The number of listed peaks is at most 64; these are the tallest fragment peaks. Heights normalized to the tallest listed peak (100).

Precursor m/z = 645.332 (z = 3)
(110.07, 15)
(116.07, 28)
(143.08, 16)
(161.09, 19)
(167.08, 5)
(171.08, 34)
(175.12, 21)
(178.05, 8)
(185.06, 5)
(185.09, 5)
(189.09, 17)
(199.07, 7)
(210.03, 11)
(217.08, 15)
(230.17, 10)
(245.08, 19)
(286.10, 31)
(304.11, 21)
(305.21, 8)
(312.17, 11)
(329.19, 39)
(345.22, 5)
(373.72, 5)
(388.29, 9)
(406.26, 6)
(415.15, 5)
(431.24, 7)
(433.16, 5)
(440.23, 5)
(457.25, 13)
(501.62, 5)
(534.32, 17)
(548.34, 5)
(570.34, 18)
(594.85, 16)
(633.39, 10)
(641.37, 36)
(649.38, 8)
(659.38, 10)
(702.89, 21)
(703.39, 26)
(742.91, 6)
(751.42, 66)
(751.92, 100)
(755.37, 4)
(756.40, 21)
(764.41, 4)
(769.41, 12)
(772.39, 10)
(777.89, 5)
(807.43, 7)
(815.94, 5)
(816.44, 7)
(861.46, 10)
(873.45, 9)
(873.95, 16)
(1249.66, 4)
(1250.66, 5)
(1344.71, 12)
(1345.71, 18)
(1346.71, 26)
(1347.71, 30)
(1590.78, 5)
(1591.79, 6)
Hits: {"STDEPSEK[TMTpro]DALQPGR": "99%"}
Modifications: a TMTpro tag on K8
Calculated monoisotopic mass: 1932.9713 Da
Intensity explained: 68%
Measured neutral mass: 1932.974 Da
Annotation: 161.09 = a2, 167.08 = int(PS-H2O), 171.08 = b2-H2O, 175.12 = y1, 185.09 = int(PS), 189.09 = b2, 199.07 = int(TD-H2O), 217.08 = int(TD), 245.08 = int(DE), 286.10 = b3-H2O, 304.11 = b3, 305.21 = cleaved tag, 312.17 = y3-NH3, 329.19 = y3, 415.15 = b4-H2O, 433.16 = b4, 440.23 = y4-NH3, 457.25 = y4, 548.34 = int(K[TMTpro]D), 570.34 = y5, 594.85 = y8^2, 641.37 = y6, 649.38 = int(SEK[TMTpro]), 659.38 = y9^2, 702.89 = y10^2, 703.39 = y10^2 13C, 751.42 = y11^2, 751.92 = y11^2 13C, 756.40 = y7, 764.41 = int(SEK[TMTpro]D), 815.94 = y12^2, 816.44 = y12^2 13C, 861.46 = int(PSEK[TMTpro]D), 873.45 = y13^2, 873.95 = y13^2 13C

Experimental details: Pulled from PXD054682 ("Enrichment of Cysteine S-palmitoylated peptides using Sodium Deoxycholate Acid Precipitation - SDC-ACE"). Species listed for the study: Acyrthosiphon pisum and Mus musculus. Recorded for this sample: material: tissue membrane protein fraction (pooled TMT mix of six tissues); tmt channels: kidney, heart, brain, liver, brown adipose tissue, white adipose tissue (2 replicates each), tissue mixture; extract: SDC-ACE enriched de-palmitoylated peptides; method: TMTpro labelling, high pH RP fractionation, Orbitrap Exploris 480, HCD; fraction: high pH fraction 05. enzyme=trypsin. Fragmentation = HCD.